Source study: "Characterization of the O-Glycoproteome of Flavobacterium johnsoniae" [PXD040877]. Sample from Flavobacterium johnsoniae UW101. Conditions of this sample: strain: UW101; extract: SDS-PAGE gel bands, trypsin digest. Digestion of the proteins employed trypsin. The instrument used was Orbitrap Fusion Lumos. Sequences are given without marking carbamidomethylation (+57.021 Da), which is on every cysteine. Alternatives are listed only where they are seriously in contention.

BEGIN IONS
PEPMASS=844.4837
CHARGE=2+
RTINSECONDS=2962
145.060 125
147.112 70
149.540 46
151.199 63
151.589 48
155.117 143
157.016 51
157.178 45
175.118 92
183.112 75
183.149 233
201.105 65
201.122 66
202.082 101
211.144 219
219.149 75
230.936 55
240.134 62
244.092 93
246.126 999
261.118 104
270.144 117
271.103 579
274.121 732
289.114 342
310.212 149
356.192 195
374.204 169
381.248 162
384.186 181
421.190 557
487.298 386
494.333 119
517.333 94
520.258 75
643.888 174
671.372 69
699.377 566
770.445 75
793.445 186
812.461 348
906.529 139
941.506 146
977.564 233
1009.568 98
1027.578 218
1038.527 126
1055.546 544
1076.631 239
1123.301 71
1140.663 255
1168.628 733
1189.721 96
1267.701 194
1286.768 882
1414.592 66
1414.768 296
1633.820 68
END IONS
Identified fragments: {"147.112": "y1", "517.333": "y4", "793.445": "y6", "906.529": "y7", "977.564": "y8", "1076.631": "y9", "1189.721": "y10", "1286.768": "y11", "643.888": "y11++", "145.060": "b2", "202.082": "b3", "289.114": "b4", "271.103": "b4-H2O", "384.186": "b5-H2O", "261.118": "a4", "310.212": "int PIV", "381.248": "int PIVA", "494.333": "int PIVAL"}
Hits:
#1 SGGSIPIVALFEKELK: 99%
Modifications: none
Formula: C78H130N18O23
Calculated monoisotopic mass: 1686.9556 Da
Precursor mass error: -1.6 ppm
Bond coverage: 11 of 15
Taxon: Flavobacterium johnsoniae
Measured neutral mass: 1686.953 Da